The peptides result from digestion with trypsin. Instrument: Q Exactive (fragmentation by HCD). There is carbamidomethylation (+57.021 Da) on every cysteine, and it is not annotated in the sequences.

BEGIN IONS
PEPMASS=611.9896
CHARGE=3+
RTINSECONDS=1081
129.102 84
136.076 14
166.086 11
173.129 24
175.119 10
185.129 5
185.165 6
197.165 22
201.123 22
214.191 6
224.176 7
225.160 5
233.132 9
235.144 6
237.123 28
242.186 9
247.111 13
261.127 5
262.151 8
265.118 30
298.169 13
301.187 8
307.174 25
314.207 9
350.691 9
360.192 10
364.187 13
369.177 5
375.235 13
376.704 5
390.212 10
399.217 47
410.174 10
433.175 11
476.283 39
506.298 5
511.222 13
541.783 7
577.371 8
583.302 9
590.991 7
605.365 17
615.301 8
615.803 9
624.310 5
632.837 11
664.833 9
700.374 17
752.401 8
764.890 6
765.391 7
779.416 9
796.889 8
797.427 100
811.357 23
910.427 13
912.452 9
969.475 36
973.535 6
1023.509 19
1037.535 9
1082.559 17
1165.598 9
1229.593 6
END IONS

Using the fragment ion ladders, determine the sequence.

The precursor, m/z 611.9896 with charge state 3+, has neutral mass 1832.947 Da.

y fragments, read from the C-terminus, starting with one water and one proton (19.018):
y1 175.119: +156.101 = R
y2 262.151: +87.032 = S
y3 375.235: +113.084 = L/I
y4 476.283: +101.048 = T
y6 700.374: +224.091 = a gap (could be H + S, in either order)
y7 797.427: +97.053 = P
y8 912.452: +115.025 = D
y9 969.475: +57.023 = G
y10 1082.559: +113.084 = L/I
y11 1229.593: +147.034 = M(+15.99)
Interval from the last y ion to the full peptide (MH+): 604.36 = residues not identified by this step

b ladder, starting at 1.007 for a proton, read from the N-terminus:
b2 242.186: +241.179 = a gap (could be K + L/I, in either order)
b4 506.298: +264.112 = a gap (could be T + Y, in either order)
b5 605.365: +99.067 = V
b6 752.401: +147.036 = M(+15.99)
b? 1037.535: +285.134 = a gap (could be E + R, or V + W, in either order)

From these steps alone: {241.179}{264.112}VM(ox)LGDP{224.091}TLSR. Mass does not tell L from I, so L stands for either.

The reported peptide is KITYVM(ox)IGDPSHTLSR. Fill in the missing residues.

241.179 = KI (calculated 241.179)
264.112 = TY (calculated 264.111)
224.091 = SH (calculated 224.091)
The peptide's calculated mass is 1832.945 Da.

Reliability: 99%
Matched peaks:
* 797.427 = y7
* 399.217 = y7^2
* 476.283 = y4
* 969.475 = y9
* 265.118 = internal TY
* 237.123 = internal TY-CO
* 307.174 = y5^2
* 173.129 = internal LS-CO
* 201.123 = internal LS
* 700.374 = y6
* 605.365 = b5
* 1082.559 = y10
* 136.076 = Y immonium
* 247.111 = internal VM(ox)
* 364.187 = internal TYV
* 298.169 = y5-H2O^2
* 375.235 = y3
* 511.222 = internal TYVM(ox)
* 632.837 = y12-CH4SO^2
* 433.175 = internal M(ox)IGD
* 360.192 = internal VM(ox)I
* 390.212 = y7-H2O^2
* 410.174 = internal YVM(ox)
* 175.119 = y1
* 912.452 = y8
* 1037.535 = b9
* 1165.598 = y11-CH4SO
* 779.416 = y7-H2O
* 242.186 = b2
* 615.803 = y11^2 M+1
* 233.132 = internal M(ox)I-CO
* 664.833 = y12^2
* 350.691 = y6^2
* 583.302 = y11-CH4SO^2
* 615.301 = y11^2
* 262.151 = y2
* 752.401 = b6
* 577.371 = a5
* 796.889 = y14^2
* 541.783 = y10^2
* 765.391 = y14-CH4SO^2 M+1
* 224.176 = b2-H2O
* 973.535 = b9-CH4SO
* 214.191 = a2
* 1229.593 = y11
* 764.890 = y14-CH4SO^2
* 376.704 = b6^2
* 225.160 = b2-NH3
* 506.298 = b4
* 261.127 = internal M(ox)I